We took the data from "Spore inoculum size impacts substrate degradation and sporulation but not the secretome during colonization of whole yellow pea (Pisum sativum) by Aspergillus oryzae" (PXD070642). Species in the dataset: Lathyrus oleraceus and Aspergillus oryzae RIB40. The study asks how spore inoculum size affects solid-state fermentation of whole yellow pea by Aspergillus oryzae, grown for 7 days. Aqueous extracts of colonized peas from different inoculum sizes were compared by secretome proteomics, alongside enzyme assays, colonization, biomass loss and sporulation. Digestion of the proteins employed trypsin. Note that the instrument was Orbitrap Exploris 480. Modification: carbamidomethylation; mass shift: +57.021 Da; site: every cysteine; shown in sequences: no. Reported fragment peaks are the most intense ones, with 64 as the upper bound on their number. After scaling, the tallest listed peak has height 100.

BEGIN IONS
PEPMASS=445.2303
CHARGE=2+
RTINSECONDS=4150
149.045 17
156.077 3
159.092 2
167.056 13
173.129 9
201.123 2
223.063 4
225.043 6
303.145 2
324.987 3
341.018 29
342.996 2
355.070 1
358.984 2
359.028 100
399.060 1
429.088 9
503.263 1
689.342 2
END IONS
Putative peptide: TVWSLFH
Probability correct: 80%
Alternatives: none in contention
Interpreted peaks: 156.08 y1, 303.15 y2, 503.26 y4, 689.34 y5, 201.12 b2, 173.13 a2, 159.09 W immonium